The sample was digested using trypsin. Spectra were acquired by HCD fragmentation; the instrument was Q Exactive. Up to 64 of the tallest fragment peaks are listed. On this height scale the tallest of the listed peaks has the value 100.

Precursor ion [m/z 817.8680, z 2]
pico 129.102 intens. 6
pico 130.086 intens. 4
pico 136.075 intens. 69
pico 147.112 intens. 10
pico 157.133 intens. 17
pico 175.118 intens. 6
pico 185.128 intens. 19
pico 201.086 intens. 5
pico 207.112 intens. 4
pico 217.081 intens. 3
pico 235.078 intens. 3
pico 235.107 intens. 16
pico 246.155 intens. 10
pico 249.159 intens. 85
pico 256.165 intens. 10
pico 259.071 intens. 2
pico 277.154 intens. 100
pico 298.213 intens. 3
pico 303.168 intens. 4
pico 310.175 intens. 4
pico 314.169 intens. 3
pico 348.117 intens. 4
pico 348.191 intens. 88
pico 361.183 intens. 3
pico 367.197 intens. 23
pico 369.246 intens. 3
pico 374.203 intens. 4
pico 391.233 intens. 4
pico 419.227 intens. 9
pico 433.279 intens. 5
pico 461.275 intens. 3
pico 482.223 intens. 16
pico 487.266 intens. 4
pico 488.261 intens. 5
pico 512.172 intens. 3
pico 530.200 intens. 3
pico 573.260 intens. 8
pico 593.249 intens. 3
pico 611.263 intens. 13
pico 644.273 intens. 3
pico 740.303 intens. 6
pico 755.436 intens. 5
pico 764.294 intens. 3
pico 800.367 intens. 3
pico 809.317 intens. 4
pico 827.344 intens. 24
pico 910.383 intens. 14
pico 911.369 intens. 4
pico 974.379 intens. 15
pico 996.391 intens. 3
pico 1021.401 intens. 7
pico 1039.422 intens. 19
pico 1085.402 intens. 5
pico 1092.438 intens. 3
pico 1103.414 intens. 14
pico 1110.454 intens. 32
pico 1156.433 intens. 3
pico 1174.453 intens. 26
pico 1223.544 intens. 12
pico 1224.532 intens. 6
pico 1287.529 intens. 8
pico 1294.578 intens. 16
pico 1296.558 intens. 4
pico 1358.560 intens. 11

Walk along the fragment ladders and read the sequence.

A neutral mass of 1633.721 Da follows from the precursor at m/z 817.8680 with charge 2+.

y series, C-terminal end first, starting from the mass of water plus a proton (19.018):
y1 147.112: +128.094 = K
y2 310.175: +163.063 = Y
y3 367.197: +57.022 = G
y4 482.223: +115.026 = D
y5 611.263: +129.040 = E
y6 740.303: +129.040 = E
y7 827.344: +87.041 = S
y8 974.379: +147.035 = M(+15.99)
y9 1103.414: +129.035 = E
y10 1174.453: +71.039 = A
y11 1287.529: +113.076 = L/I
y12 1358.560: +71.031 = A
MH+ - last y ion: 276.17 = a stretch of undetermined residues

We read the b series from the N-terminus, starting from a proton (1.007):
b2 277.154: +276.147 = a gap, perhaps L/I + Y
b3 348.191: +71.037 = A
b4 461.275: +113.084 = L/I

That gives (276.147 Da)ALAEM(+15.99)SEEDGYK; these steps do not settle the rest. Mass does not tell L from I, so L stands for either.

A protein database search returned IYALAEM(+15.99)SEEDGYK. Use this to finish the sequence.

- IY: calculated 276.147, observed 276.147
Whole peptide: calculated 1633.718 Da, measured 1633.721.

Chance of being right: 0.99
Peaks accounted for: 277.15 -> b(2) | 348.19 -> b(3) | 249.16 -> a(2) | 136.08 -> imm(Y) | 1110.45 -> y(10)-CH4SO | 1174.45 -> y(10) | 827.34 -> y(7) | 367.20 -> y(3) | 1039.42 -> y(9)-CH4SO | 185.13 -> internal-AL | 157.13 -> internal-AL-CO | 235.11 -> internal-YA | 482.22 -> y(4) | 1294.58 -> y(12)-CH4SO | 974.38 -> y(8) | 1103.41 -> y(9) | 611.26 -> y(5) | 1223.54 -> y(11)-CH4SO | 1358.56 -> y(12) | 256.17 -> internal-ALA | 147.11 -> y(1) | 419.23 -> internal-YALA | 1287.53 -> y(11) | 129.10 -> y(1)-H2O | 740.30 -> y(6) | 1085.40 -> y(9)-H2O | 201.09 -> internal-AE | 433.28 -> a(4) | 207.11 -> internal-YA-CO | 130.09 -> y(1)-NH3 | 310.18 -> y(2) | 593.25 -> y(5)-H2O | 314.17 -> internal-LAE | 1156.43 -> y(10)-H2O | 461.28 -> b(4) | 217.08 -> internal-SE | 644.27 -> y(11) 2+